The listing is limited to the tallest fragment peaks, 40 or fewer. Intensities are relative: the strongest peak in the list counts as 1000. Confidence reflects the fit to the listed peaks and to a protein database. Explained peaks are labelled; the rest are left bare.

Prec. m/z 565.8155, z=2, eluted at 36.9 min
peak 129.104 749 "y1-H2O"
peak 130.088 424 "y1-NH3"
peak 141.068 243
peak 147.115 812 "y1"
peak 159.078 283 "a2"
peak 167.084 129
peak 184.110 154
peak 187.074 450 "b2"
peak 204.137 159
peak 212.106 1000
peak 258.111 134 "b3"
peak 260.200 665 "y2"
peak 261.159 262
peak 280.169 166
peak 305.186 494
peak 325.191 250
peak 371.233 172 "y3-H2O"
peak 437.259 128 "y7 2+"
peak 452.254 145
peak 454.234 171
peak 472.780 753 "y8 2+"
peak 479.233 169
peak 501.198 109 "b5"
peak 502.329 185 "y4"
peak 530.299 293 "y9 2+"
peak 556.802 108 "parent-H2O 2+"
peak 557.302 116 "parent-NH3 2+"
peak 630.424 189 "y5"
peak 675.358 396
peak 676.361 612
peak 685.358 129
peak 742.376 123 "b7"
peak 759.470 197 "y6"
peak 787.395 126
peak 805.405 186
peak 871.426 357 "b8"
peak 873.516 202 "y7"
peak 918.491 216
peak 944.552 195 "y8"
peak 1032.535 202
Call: ADANEKLEIK - secure
Modified residues: none
Elemental formula: C48H83N13O18
Monoisotopic mass: 1129.5979 Da
Share of listed intensity explained: 56%
Bonds covered: 9 of 9
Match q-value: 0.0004
Measured neutral mass: 1129.616 Da
Peptide ends: one end was not made by the enzyme
Residues the ladder does not order: none

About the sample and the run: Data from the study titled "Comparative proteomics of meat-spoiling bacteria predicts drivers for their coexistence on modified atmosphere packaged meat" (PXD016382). Experimental condition: material: bacterial cells; medium: meat simulation medium; time: exponential growth phase. Cleaved with trypsin. For these measurements the instrument was Q Exactive HF-X and fragmentation was done by HCD.